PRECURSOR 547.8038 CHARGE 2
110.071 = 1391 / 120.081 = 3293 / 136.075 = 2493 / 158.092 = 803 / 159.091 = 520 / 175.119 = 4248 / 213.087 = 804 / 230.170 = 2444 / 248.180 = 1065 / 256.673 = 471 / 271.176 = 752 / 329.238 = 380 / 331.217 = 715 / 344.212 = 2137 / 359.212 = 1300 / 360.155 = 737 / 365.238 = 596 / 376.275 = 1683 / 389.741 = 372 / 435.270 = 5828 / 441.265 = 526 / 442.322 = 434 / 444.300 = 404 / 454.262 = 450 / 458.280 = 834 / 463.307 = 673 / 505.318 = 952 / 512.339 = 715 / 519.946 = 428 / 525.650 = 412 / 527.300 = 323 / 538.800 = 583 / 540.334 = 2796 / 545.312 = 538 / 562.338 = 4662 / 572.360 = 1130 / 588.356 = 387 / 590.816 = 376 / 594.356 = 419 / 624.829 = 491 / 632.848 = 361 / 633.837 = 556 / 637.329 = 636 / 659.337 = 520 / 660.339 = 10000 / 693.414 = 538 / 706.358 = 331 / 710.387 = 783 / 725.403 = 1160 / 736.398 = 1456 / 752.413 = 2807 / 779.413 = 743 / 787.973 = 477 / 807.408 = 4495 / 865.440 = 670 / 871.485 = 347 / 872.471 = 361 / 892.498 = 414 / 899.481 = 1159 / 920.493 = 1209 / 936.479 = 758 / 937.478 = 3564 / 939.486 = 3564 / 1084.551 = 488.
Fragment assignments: 120.081 is immonium F, 158.092 is y1-NH3, 175.119 is y1, 230.170 is intact tag, 271.176 is y2-NH3, 331.217 is a1, 359.212 is b1, 435.270 is y3, 458.280 is b2, 527.300 is b3-H2O, 538.800 is p-H2O 2+, 545.312 is b3, 637.329 is y5, 660.339 is b4, 736.398 is y6, 779.413 is a5, 807.408 is b5, 892.498 is a6, 920.493 is b6
Ranked matches:
- (+229.16)-EVSDFLR (very high, 99%)
PTMs: a TMT 6/10/11-plex tag on the N-terminus
Measured neutral mass: 1093.593 Da

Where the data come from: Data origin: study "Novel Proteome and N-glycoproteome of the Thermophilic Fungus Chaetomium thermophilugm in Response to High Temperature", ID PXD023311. Sample: Thermochaetoides thermophila. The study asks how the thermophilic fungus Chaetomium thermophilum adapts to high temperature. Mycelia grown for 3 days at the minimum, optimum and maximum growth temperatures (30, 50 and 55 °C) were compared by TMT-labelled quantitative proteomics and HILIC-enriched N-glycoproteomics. The sample: strain: CGMCC 3.17990; material: mycelium; medium: CCM medium; time: 3 days growth; temperature: 30, 50 and 55 °C mixed in one TMT set; fraction: 17. Protein cleavage by trypsin. The spectra come from Q Exactive Plus, and fragmentation was by HCD.